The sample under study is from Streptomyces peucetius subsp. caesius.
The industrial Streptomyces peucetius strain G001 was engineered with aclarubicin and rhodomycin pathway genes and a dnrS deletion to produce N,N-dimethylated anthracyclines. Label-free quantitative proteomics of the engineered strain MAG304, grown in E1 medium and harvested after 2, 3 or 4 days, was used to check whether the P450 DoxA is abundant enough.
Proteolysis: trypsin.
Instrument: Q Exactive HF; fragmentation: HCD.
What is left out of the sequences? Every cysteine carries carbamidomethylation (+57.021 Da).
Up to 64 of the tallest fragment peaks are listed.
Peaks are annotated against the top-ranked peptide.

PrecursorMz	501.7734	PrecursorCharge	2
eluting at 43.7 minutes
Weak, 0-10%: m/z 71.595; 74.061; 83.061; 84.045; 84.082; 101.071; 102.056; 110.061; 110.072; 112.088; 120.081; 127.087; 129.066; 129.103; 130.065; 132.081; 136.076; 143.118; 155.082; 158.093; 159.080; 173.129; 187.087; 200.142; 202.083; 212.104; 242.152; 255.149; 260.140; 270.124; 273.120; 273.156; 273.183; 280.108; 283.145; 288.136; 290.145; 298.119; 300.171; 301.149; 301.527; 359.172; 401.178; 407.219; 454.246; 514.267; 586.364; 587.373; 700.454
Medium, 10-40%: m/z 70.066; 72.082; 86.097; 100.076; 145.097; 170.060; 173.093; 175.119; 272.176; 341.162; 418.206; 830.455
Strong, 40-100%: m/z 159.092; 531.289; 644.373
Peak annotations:
ion	m/z
y1	175.119
y2	290.145
y3	418.206
y4	531.289
y5	644.373
y6	830.455
b2	173.093
b3	359.172
y1-NH3	158.093
y2-NH3	273.120
y3-NH3	401.178
y4-NH3	514.267
y6-NH3++	407.219
b2-H2O	155.082
b3-H2O	341.162
b4-H2O	454.246
a2	145.097
internal-LQ	242.152
internal-TW-CO	260.140
internal-TW-H2O	270.124
internal-WL-CO	272.176
internal-TW	288.136
internal-WL	300.171
imm(T)	74.061
imm(Q-NH3)	84.045
imm(L/I)	86.097
imm(Q)	101.071
imm(R-NH3)	112.088
imm(W)	159.092
Plausible peptides:
* ATWLLQDR - almost certain
Calculated mass: 1001.5294 Da; Precursor error: +2.8 ppm; Matched intensity: 73%; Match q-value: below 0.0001; Protein match: Type 1 glutamine amidotransferase domain-containing protein (OGH68_33940, A0ABY6IG60); Residues: 180-187; Order taken from the database: A1-T2